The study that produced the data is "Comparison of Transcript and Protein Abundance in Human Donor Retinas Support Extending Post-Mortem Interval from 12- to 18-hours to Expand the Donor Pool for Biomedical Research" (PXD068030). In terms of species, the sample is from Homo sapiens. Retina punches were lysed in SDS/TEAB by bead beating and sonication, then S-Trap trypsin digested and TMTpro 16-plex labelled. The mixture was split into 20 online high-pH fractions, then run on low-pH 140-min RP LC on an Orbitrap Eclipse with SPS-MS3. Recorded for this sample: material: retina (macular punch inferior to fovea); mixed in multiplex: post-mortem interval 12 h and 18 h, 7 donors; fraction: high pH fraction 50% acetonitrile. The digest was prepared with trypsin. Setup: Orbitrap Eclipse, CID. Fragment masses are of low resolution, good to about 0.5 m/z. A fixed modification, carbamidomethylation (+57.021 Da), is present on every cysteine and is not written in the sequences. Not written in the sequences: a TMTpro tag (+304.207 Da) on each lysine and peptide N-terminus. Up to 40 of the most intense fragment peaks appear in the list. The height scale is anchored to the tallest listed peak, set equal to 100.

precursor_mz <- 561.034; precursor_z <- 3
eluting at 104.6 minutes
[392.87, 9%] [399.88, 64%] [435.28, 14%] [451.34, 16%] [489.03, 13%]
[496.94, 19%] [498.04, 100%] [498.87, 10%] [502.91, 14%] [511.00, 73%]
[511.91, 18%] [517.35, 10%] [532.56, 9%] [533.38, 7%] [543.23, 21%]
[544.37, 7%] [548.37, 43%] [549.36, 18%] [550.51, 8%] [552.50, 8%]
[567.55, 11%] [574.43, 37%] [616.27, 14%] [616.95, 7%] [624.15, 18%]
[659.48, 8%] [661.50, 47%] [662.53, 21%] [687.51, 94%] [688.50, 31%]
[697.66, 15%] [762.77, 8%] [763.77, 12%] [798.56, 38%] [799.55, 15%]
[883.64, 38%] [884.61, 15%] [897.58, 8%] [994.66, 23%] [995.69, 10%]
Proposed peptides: {"LVGLPVHLLFLR": "confident, 99%"}
Chemical formula: C76[13C]7H138N18[15N]2O16
Share of listed intensity explained: 79%
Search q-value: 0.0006
From protein: Uncharacterized protein C6orf136 (C6orf136, Q5SQH8)
Ions assigned: 399.88 [y6 2+]; 435.28 [y3]; 498.04 [y8 2+]; 511.00 [b7 2+]; 517.35 [b2]; 548.37 [y4]; 549.36 [y4 isotope]; 567.55 [b8 2+]; 574.43 [b3]; 624.15 [b9 2+]; 659.48 [a4]; 661.50 [y5]; 662.53 [y5 isotope]; 687.51 [b4]; 688.50 [b4 isotope]; 697.66 [b10 2+]; 798.56 [y6]; 799.55 [y6 isotope]; 883.64 [b6]; 884.61 [b6 isotope]; 897.58 [y7]; 994.66 [y8]; 995.69 [y8 isotope]